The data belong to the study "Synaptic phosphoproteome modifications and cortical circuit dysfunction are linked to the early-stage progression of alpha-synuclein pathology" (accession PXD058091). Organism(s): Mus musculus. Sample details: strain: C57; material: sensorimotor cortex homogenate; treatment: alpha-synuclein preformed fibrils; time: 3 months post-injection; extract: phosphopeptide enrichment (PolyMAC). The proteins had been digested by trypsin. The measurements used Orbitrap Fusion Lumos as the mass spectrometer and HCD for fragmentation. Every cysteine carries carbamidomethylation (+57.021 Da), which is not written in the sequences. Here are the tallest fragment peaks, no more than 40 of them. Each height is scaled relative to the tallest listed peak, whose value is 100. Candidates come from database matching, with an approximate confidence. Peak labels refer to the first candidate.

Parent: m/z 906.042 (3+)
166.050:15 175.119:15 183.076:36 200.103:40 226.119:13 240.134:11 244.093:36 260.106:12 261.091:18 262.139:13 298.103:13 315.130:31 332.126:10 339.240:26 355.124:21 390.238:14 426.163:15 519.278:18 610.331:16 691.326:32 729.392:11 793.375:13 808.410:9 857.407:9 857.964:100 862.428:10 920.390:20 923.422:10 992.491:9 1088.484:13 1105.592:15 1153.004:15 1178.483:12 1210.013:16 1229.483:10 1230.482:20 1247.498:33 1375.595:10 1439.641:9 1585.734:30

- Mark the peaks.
  200.103 = b2+ | 244.093 = int. QD | 183.076 = b2-NH3+ | 1247.498 = y12-H3PO4+ | 691.326 = y6+ | 315.130 = b3+ | 1585.734 = y15-H3PO4+ | 339.240 = int. PLK | 355.124 = b4-NH3+ | 920.390 = y9+ | 519.278 = y4+ | 261.091 = int. ME | 1210.013 = y23-H3PO4++ | 426.163 = b5-NH3+ | 390.238 = y3+ | 793.375 = y15-H3PO4++ | 1088.484 = y20-H3PO4++ | 226.119 = int. QP | 298.103 = b3-NH3+ | 262.139 = y2+ | 260.106 = int. MQ | 1178.483 = y11+ | 1375.595 = y13-H3PO4+ | 332.126 = int. AME | 857.407 = y16-H3PO4++

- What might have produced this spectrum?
  AQDGAAMEMQPLKS[+79.9663]EEGGDGDEKDK
Match probability: 99%

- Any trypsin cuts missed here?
  2 found, after K13 and K23.